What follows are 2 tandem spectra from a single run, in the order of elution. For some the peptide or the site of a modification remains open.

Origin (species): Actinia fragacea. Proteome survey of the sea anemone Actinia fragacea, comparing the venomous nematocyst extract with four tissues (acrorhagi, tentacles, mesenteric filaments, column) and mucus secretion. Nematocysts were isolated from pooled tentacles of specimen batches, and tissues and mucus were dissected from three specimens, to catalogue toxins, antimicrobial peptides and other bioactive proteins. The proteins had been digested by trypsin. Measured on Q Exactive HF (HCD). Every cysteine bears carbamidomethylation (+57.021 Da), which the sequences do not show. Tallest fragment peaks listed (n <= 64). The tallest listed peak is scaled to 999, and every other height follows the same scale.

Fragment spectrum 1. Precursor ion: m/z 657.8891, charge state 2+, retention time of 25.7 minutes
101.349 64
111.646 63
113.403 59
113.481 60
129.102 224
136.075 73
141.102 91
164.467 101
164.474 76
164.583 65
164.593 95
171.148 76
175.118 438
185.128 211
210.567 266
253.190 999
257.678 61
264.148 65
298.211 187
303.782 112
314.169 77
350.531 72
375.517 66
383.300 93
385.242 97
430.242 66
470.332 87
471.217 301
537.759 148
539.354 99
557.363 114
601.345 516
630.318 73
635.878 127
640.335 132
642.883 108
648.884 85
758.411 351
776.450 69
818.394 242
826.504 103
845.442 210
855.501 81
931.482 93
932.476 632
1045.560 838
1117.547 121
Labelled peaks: no ion series assigned
Shortlist: unknown
Observed mass: 1313.764 Da

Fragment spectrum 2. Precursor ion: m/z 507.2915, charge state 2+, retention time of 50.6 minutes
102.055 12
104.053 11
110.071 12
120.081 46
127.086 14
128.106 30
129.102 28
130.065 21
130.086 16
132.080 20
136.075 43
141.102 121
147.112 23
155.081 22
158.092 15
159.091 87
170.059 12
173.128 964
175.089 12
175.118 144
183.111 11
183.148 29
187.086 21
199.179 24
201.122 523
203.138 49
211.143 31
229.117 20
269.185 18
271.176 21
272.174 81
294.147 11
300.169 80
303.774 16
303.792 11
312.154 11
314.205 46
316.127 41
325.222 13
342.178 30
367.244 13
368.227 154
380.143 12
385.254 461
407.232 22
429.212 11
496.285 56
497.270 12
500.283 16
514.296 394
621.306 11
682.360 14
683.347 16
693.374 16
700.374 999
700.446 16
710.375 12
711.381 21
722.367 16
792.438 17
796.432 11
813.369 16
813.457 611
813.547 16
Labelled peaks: 175.118 (y1 +R); 700.374 (y5); 813.457 (y6 +I); 407.232 (y6++); 201.122 (b2 +TV); 314.205 (b3 +I); 158.092 (y1-NH3); 271.176 (y2-NH3); 682.360 (y5-H2O); 683.347 (y5-NH3); 342.178 (y5-NH3++); 796.432 (y6-NH3); 183.111 (b2-H2O); 173.128 (a2); 272.174 (WL-CO internal); 300.169 (WL internal); 102.055 (immonium E); 159.091 (immonium W)
Shortlist:
- TVIEPWLR - outside chance
- TVIEWPLR - outside chance
These differ by one swap of neighbours.
Observed mass: 1012.568 Da